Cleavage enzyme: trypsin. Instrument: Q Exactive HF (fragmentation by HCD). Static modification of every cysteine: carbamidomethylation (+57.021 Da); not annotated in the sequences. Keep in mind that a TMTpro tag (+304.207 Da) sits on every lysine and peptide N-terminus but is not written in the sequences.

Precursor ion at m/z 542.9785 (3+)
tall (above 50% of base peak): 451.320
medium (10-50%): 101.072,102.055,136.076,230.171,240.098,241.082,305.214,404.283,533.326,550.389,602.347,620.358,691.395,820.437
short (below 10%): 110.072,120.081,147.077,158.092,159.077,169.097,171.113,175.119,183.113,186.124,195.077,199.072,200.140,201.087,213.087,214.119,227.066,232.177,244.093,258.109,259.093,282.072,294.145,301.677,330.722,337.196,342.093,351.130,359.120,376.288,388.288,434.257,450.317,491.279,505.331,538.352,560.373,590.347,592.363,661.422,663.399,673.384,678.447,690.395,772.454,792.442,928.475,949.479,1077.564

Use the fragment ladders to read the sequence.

The precursor, m/z 542.9785 with charge state 3+, has neutral mass 1625.914 Da.

We read the y series from the C-terminus, starting from water plus a proton (19.018):
y1 451.320: +432.302 = K(+304.21)
y2 550.389: +99.069 = V
y3 678.447: +128.058 = Q
MH+ minus the last y ion: 948.47 = a gap, left open

b ions in order from the N-terminus, measured from a proton (1.007):
b1 404.283: +403.276 = V with the terminal +304.21
b2 533.326: +129.043 = E
b3 620.358: +87.032 = S
b4 691.395: +71.037 = A
b5 820.437: +129.042 = E
b6 949.479: +129.042 = E
Final b -> MH+ less water: 659.43 = a gap, left open

Calculated mass 1625.912 Da; matched peptide VESAEEQVK.

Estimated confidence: firm
Assignments: imm. Q at 101.07; imm. E at 102.06; internal SA at 159.08; internal AE at 201.09; internal EQ-H2O at 240.10; internal EE-H2O at 241.08; internal EQ at 258.11; internal EE at 259.09; cleaved tag at 305.21; a1 at 376.29; b1 at 404.28; y1 at 451.32; a2 at 505.33; b2 at 533.33; y2 at 550.39; a3 at 592.36; b3-H2O at 602.35; b3 at 620.36; y3-NH3 at 661.42; a4 at 663.40; b4-H2O at 673.38; y3 at 678.45; b4 at 691.40; a5 at 792.44; b5 at 820.44; b6 at 949.48